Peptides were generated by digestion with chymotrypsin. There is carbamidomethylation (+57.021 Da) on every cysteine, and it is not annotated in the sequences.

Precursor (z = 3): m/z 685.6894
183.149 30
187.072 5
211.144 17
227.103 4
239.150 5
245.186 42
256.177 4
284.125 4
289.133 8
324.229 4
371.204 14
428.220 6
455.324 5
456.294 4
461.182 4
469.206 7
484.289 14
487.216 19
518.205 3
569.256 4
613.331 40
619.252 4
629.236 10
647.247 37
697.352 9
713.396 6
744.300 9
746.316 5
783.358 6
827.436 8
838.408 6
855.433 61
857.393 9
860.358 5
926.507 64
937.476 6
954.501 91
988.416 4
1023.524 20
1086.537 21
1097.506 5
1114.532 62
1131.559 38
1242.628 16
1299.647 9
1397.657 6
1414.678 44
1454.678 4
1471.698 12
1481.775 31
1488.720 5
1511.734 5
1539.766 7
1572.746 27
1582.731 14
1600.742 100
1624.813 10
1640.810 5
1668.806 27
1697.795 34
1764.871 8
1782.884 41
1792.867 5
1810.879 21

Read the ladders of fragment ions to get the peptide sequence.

The precursor m/z of 685.6894 at charge 3+ translates to a neutral mass of 2054.046 Da.

b series, read from the N-terminus, starting from a proton (1.007):
b2 256.177: +255.170 = maybe R + V; order not shown
b3 371.204: +115.027 = D
b4 484.289: +113.085 = L/I
b5 613.331: +129.042 = E
b7 855.433: +242.102 = maybe N + Q; order not shown
b8 954.501: +99.068 = V
b9 1114.532: +160.031 = C(+57.02)
b10 1242.628: +128.096 = K
b11 1299.647: +57.019 = G
b12 1414.678: +115.031 = D
b13 1471.698: +57.020 = G
b14 1600.742: +129.044 = E
b15 1697.795: +97.053 = P
b16 1810.879: +113.084 = L/I
Spacing between the final b ion and MH+ minus water: 226.16 = a mass that would fit L/I + L/I

Putting the steps together: [255.170]DLE[242.102]VCKGDGEPL[226.16]. This is not a full sequence. L is written for L/I.

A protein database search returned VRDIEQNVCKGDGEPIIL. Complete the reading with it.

255.170: VR, 255.170 by calculation
242.102: QN, 242.102 by calculation
226.16: IL, 226.168 by calculation
The peptide's calculated mass is 2054.047 Da.

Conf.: 99%
Ion assignments:
mz,ion
183.149,PI-28 internal
187.072,GE internal
211.144,PI internal
227.103,EP internal
239.150,b2-17
245.186,y2
256.177,b2
284.125,GEP internal
289.133,CK internal
324.229,PII internal
371.204,b3
428.220,b7^2
455.324,y4
456.294,a4
461.182,CKGD internal
484.289,b4
613.331,b5
827.436,a7
838.408,b7-17
855.433,b7
926.507,a8
937.476,b8-17
954.501,b8
1086.537,a9
1097.506,b9-17
1114.532,b9
1242.628,b10
1299.647,b11
1397.657,b12-17
1414.678,b12
1454.678,b13-17
1471.698,b13
1572.746,a14
1582.731,b14-18
1600.742,b14
1697.795,b15
1782.884,a16
1792.867,b16-18
1810.879,b16